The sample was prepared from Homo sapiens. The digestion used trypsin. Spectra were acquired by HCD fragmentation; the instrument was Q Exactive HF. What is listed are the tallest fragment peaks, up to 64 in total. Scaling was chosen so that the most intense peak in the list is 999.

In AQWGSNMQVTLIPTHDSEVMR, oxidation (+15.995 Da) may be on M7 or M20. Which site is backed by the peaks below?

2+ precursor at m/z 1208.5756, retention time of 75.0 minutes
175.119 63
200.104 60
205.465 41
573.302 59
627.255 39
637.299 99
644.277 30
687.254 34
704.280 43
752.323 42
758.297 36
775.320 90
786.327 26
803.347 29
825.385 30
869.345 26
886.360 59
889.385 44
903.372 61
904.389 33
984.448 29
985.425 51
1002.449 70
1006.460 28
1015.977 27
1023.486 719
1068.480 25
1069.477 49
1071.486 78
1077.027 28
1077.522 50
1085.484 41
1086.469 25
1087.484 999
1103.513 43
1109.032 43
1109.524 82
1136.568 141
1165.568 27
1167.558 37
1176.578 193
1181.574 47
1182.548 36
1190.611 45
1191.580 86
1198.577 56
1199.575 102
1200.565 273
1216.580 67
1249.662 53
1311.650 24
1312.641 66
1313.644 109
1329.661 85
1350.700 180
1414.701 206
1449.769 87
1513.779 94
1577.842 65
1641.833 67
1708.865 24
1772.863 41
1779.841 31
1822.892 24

What is seen for y9 at 1087.484, y10 at 1200.565 and y12 at 1414.701 fits M20 and does not fit M7. The modification resides on M20; written in full, AQWGSNMQVTLIPTHDSEVM(ox)R.

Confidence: 0.99
Identified fragments: [(175.119, "y1"), (637.299, "y5"), (752.323, "y6"), (889.385, "y7"), (1087.484, "y9"), (1200.565, "y10"), (1313.644, "y11"), (1414.701, "y12"), (1513.779, "y13"), (1641.833, "y14"), (1772.863, "y15"), (1015.977, "y18 2+"), (1109.032, "y19 2+"), (200.104, "b2"), (644.277, "b6"), (775.320, "b7"), (903.372, "b8"), (1002.449, "b9"), (1103.513, "b10"), (1216.580, "b11"), (1329.661, "b12"), (1779.841, "b16"), (573.302, "y5-CH4SO"), (825.385, "y7-CH4SO"), (1023.486, "y9-CH4SO"), (1069.477, "y9-H2O"), (1136.568, "y10-CH4SO"), (1182.548, "y10-H2O"), (1249.662, "y11-CH4SO"), (1350.700, "y12-CH4SO"), (1449.769, "y13-CH4SO"), (1708.865, "y15-CH4SO"), (1077.027, "y19-CH4SO 2+"), (627.255, "b6-NH3"), (758.297, "b7-NH3"), (886.360, "b8-NH3"), (984.448, "b9-H2O"), (985.425, "b9-NH3"), (1085.484, "b10-H2O"), (1086.469, "b10-NH3"), (1198.577, "b11-H2O"), (1311.650, "b12-H2O"), (1312.641, "b12-NH3"), (1176.578, "precursor-CH4SO 2+"), (1199.575, "precursor-H2O 2+"), (1077.522, "y19-CH4SO 2+ 13C")]